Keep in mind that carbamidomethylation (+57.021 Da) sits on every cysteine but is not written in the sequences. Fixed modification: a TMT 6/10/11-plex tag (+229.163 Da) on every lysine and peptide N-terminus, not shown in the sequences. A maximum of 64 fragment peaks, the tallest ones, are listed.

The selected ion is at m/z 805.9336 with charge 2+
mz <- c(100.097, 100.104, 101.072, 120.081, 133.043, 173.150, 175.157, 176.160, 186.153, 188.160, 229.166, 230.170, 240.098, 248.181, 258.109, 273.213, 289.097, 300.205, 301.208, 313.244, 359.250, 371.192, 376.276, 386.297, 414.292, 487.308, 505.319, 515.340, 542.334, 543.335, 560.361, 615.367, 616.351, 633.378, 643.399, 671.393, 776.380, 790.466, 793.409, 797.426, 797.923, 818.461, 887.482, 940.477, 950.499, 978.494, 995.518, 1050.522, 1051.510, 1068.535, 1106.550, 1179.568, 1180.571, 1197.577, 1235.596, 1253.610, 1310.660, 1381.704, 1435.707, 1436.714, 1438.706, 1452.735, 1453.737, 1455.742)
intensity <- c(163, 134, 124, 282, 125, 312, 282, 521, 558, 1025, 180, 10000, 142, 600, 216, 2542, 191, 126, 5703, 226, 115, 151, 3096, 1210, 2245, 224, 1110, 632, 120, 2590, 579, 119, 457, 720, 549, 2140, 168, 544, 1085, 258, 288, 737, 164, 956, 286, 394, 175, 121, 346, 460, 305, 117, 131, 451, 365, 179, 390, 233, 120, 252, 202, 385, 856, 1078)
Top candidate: AIEQFCQEK
Certainty: near certain, 99%
Also possible: none in contention
Modifications: only the fixed ones
Molecular formula: C65[13C]8H117N15[15N]2O21S
Error: -0.8 ppm
Intensity explained: 83%
Cleavages seen: 8 of 8
Neutral mass: 1609.853 Da
Identified fragments: cleaved tag = 230.170, b_1 = 301.208, y_1 = 376.276, b_3 = 543.335, a_1 = 273.213, b_2 = 414.292, b_4 = 671.393, a_2 = 386.297, y_2 = 505.319, y_4 = 793.409, y_5 = 940.477, b_5 = 818.461, y_3 = 633.378, a_3 = 515.340, a_4 = 643.399, a_5 = 790.466, y_6 = 1068.535, y_3-NH3 = 616.351, y_7 = 1197.577, b_6 = 978.494, y_8 = 1310.660, b_8 = 1235.596, y_6-NH3 = 1051.510, b_7 = 1106.550, prec-NH3²⁺ 13C = 797.923, a_6 = 950.499, imm. F = 120.081, prec-NH3²⁺ = 797.426, y_2-H2O = 487.308, int. EQ = 258.109, int. CQ = 289.097, y_4-NH3 = 776.380, int. IEQ = 371.192, int. EQ-H2O = 240.098, y_7-H2O 13C = 1180.571, imm. C(cam) = 133.043, imm. Q = 101.072, y_6-H2O = 1050.522, y_3-H2O = 615.367, y_7-H2O = 1179.568, y_1-NH3 = 359.250

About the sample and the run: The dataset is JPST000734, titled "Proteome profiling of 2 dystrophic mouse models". Taxonomy: Mus musculus. Sample details: strain: C57BL/6 background; material: tibialis anterior muscle; health: mixed: healthy and Duchenne muscular dystrophy models; time: 16 weeks of age; multiplexed genotypes: wild type, mdx, mdx52 (3 mice each); fraction: IEF fraction 55. The protein sample was treated with trypsin for digestion. The mass spectrometer used was Q Exactive, with HCD as the fragmentation method.